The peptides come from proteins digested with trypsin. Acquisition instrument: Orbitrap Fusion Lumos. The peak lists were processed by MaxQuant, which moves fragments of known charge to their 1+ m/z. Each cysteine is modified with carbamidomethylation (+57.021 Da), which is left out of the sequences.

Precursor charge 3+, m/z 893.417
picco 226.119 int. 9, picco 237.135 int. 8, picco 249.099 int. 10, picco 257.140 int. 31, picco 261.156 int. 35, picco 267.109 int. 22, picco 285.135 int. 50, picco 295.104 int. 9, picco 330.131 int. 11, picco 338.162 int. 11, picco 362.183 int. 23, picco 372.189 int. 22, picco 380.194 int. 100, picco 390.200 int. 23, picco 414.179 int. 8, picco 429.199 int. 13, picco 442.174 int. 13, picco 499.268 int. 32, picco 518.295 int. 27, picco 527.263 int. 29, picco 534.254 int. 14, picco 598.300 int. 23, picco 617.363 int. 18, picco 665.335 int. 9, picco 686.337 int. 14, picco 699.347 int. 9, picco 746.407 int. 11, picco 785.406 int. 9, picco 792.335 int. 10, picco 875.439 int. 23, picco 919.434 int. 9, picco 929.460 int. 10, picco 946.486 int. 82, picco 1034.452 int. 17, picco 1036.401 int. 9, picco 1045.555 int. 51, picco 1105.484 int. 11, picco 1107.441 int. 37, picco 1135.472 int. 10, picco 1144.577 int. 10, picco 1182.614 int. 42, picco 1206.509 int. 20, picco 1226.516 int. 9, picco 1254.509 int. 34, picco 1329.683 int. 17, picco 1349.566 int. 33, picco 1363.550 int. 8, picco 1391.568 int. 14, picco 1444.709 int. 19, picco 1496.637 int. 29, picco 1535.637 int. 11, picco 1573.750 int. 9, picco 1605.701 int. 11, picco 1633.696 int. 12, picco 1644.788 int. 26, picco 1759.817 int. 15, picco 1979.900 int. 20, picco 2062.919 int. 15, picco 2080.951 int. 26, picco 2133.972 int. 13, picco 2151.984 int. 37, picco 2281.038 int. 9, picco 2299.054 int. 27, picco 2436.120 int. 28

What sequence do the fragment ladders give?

Precursor (3+) at m/z 893.417: neutral mass 2677.229 Da.

y-ion series, C-terminus onward, starting at 19.018 (water plus a proton):
y2 261.156: +242.138 = possibly E + L/I, or K + N (order not shown)
y3 390.200: +129.044 = E
y4 518.295: +128.095 = K
y5 617.363: +99.068 = V
y6 746.407: +129.044 = E
y8 946.486: +200.079 = possibly A + E (order not shown)
y9 1045.555: +99.069 = V
y10 1182.614: +137.059 = H
y11 1329.683: +147.069 = F
y12 1444.709: +115.026 = D
y13 1573.750: +129.041 = E
y14 1644.788: +71.038 = A
y15 1759.817: +115.029 = D
y17 1979.900: +220.083 = possibly G + Y (order not shown)
y18 2080.951: +101.051 = T
y19 2151.984: +71.033 = A
y20 2299.054: +147.070 = F
y21 2436.120: +137.066 = H
MH+ exceeds the last y ion by 242.12, corresponding to possibly E + L/I, or N + Q (order not shown)

b ladder from the N-terminus, baseline proton = 1.007:
b? 380.194: +379.187 = residues not identified by this step
b? 527.263: +147.069 = F
b? 598.300: +71.037 = A
b? 699.347: +101.047 = T
b? 919.434: +220.087 = possibly G + Y (order not shown)
b? 1034.452: +115.018 = D
b? 1349.566: +315.114 = possibly E + W (order not shown)
b? 1496.637: +147.071 = F
b? 1633.696: +137.059 = H

Putting the steps together: <gap 242.12>HFAT<gap 220.087>DAEDFHV<gap 200.079>EVKE<gap 242.138>. This is not a full sequence.

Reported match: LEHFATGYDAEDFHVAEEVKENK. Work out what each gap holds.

LE weighs 242.127, for the gap of 242.12.
GY weighs 220.085, for the gap of 220.087.
AE weighs 200.080, for the gap of 200.079.
NK weighs 242.138, for the gap of 242.138.
Peptide mass: 2677.230 Da (calculated).

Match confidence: 99%
Assignments: 237.135 (internal-HV), 249.099 (internal-EH-H2O), 257.140 (internal-HF-CO), 261.156 (y2), 267.109 (internal-EH), 285.135 (internal-HF), 330.131 (internal-AEE), 362.183 (b3-H2O), 372.189 (y3-H2O), 380.194 (b3), 390.200 (y3), 414.179 (internal-EHF), 429.199 (internal-VAEE), 499.268 (a4), 518.295 (y4), 527.263 (b4), 598.300 (b5), 617.363 (y5), 699.347 (b6), 746.407 (y6), 919.434 (b8), 929.460 (y8-NH3), 946.486 (y8), 1034.452 (b9), 1045.555 (y9), 1182.614 (y10), 1329.683 (y11), 1349.566 (b12), 1444.709 (y12), 1496.637 (b13), 1573.750 (y13), 1605.701 (a14), 1633.696 (b14), 1644.788 (y14), 1759.817 (y15), 1979.900 (y17), 2080.951 (y18), 2133.972 (y19-H2O), 2151.984 (y19), 2281.038 (y20-H2O), 2299.054 (y20), 2436.120 (y21)